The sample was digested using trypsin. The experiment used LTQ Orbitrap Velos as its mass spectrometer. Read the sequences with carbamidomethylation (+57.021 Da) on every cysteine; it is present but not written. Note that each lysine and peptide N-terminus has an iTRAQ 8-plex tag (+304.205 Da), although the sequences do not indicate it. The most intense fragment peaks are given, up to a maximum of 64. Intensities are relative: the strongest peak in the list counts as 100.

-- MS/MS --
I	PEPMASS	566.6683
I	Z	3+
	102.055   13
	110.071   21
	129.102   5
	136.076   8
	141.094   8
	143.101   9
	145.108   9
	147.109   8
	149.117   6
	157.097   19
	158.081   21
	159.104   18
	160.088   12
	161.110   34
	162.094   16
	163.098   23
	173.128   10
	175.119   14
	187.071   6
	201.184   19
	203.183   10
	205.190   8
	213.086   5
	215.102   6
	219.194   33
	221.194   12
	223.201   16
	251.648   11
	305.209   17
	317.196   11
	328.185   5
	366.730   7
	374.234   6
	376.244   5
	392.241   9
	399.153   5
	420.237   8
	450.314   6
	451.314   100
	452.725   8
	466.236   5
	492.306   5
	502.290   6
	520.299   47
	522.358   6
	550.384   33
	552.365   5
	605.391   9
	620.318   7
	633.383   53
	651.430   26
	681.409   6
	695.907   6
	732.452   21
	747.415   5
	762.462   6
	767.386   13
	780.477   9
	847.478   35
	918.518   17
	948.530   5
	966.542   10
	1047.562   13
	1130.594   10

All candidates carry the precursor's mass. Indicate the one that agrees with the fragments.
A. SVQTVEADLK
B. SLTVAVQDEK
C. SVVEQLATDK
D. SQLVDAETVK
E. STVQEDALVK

The answer is D.

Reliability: 0.99
Peak annotations:
451.314	y1
550.384	y2
651.430	y3
780.477	y4
966.542	y6
392.241	b1
520.299	b2
633.383	b3
732.452	b4
847.478	b5
918.518	b6
1047.562	b7
762.462	y4-H2O
948.530	y6-H2O
502.290	b2-H2O
1130.594	b8-H2O
492.306	a2
605.391	a3
187.071	DA internal
215.102	VD internal
328.185	LVD internal
102.055	immonium E
305.209	tag ion